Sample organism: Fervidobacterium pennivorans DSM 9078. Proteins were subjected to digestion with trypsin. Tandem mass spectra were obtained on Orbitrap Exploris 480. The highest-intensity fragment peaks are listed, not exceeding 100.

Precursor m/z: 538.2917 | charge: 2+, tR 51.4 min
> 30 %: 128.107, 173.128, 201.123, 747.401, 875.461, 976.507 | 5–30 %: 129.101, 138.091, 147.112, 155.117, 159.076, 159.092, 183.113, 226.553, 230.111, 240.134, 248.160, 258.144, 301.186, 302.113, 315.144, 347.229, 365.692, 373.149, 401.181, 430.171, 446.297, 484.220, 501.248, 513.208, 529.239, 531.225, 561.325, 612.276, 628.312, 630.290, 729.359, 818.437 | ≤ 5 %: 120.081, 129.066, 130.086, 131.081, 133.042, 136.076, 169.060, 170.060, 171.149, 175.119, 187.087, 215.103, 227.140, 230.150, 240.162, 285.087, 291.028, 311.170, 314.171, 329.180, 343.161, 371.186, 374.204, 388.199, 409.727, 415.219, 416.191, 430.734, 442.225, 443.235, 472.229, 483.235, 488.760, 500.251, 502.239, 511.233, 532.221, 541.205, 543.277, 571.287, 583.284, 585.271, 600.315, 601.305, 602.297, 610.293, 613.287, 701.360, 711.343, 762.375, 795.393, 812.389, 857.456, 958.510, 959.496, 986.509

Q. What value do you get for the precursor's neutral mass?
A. Result 1074.569 Da; calc: (m/z − 1.00728) × 2.

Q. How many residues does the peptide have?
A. Its length is 10 residues.

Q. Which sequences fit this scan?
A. VTGAWDVVTK (confidence 99%)

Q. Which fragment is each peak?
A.
ion	m/z
a2	173.128
y8	875.461
b2	201.123
y9	976.507
y6	747.401
y5	561.325
y3	347.229
y2	248.160
imm. W	159.092
b3-H2O	240.134
y4	446.297
internal-GAWD	430.171
y7	818.437
internal-TG	159.076
internal-WD	302.113
y1	147.112
b2-H2O	183.113
internal-WDV	401.181
y1-H2O	129.101
b6	630.290
internal-TGA	230.111
b7	729.359
internal-GAW	315.144
b6-H2O	612.276
y6-NH3++	365.692
b3	258.144
a4	301.186
internal-AWD	373.149
y1-NH3	130.086
internal-TG-CO	131.081
a3	230.150
b7-H2O	711.343
b4	329.180
a6	602.297
internal-TGAW	416.191
internal-WDVV	500.251
internal-DVVT	415.219
internal-DVV	314.171
internal-DV	215.103
y8-H2O	857.456
internal-GA	129.066
y9++	488.760
y6++	374.204
y7++	409.727
b4-H2O	311.170
a7	701.360

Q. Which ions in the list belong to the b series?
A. b2, b3, b4, b6 and b7.

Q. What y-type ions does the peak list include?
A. y1, y2, y3, y4, y5, y6, y7, y8 and y9.